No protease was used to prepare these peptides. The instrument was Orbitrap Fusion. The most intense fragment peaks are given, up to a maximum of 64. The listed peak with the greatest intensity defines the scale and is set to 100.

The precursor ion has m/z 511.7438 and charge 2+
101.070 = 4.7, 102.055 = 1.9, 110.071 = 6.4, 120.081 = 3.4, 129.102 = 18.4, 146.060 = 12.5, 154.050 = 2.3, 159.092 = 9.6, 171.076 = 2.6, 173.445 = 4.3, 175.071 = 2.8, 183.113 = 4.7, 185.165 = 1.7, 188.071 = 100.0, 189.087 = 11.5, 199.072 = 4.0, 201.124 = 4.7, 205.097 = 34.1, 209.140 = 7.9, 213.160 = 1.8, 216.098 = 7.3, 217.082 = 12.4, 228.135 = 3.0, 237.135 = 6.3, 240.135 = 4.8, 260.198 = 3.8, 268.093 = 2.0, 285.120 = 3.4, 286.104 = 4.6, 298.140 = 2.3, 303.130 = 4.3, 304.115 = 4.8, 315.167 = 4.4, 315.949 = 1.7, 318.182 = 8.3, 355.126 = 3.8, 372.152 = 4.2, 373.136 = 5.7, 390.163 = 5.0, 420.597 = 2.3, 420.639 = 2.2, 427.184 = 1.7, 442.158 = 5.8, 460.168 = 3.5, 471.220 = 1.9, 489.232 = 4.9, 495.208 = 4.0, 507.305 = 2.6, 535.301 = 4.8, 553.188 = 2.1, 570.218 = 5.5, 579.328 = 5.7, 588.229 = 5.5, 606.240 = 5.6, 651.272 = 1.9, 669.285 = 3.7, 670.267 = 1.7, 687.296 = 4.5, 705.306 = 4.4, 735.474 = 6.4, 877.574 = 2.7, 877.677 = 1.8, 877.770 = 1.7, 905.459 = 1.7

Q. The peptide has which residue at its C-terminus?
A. Tryptophan, i.e. W.

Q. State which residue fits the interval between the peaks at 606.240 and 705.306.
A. Observed 99.066, residue mass 99.068, matched to valine (V).

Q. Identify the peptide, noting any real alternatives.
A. SESSSQVLW, 0.99

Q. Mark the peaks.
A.
- 101.070: Imm-Q
- 102.055: Imm-E
- 159.092: Imm-W
- 189.087: a2
- 199.072: b2-H2O
- 205.097: y1
- 217.082: b2
- 285.120: int. SSQ-H2O
- 286.104: b3-H2O
- 303.130: int. SSQ
- 304.115: b3
- 315.167: int. SQV
- 318.182: y2
- 373.136: b4-H2O
- 390.163: int. SSSQ
- 460.168: b5-H2O
- 588.229: b6-H2O
- 606.240: b6
- 687.296: b7-H2O
- 705.306: b7